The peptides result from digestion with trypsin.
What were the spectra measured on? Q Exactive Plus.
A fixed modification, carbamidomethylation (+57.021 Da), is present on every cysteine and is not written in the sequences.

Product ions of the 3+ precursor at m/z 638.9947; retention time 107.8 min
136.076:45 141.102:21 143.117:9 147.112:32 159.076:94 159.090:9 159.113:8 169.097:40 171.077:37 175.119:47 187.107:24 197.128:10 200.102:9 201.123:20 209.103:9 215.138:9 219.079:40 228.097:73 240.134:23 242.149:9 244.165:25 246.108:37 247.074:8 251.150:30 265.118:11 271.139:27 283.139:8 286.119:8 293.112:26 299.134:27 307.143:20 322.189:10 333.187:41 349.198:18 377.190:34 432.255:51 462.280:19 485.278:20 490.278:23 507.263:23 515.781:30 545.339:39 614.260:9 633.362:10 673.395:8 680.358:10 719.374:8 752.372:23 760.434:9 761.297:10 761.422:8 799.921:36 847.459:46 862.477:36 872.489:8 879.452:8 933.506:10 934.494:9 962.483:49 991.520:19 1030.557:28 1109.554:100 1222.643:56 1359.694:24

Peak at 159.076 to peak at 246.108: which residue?
The distance between the peaks is 87.032, which fits the residue mass of serine (S), 87.032.

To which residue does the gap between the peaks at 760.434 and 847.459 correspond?
The peaks are 87.025 apart, matching serine (S) with residue mass 87.032.

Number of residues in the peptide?
19 residues long.

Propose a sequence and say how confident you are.
SASAPAAHLFDSSQLVSAR
Reliability: 99%
Could also be: -

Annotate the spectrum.
y10	1109.554
b2	159.076
b3-H2O	228.097
y11	1222.643
y4	432.255
y9	962.483
y1	175.119
y8	847.459
y3	333.187
int. AP	169.097
y5	545.339
b3	246.108
y15++	799.921
int. PAAH	377.190
int. HL	251.150
b4-H2O	299.134
y12	1359.694
int. VS	187.107
int. APA	240.134
int. PAAHL	490.278
int. AP-CO	141.102
int. AHL	322.189
y12++	680.358
int. QL	242.149
y7	760.434
int. AH	209.103
int. VS-CO	159.113
y6	673.395

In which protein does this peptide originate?
Junction-mediating and -regulatory protein (Jmy, Q9QXM1), residues 849 to 867.

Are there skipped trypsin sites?
It has none.

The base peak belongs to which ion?
m/z 1109.554 is y10: the last 10 residues (FDSSQLVSAR), charge 1+.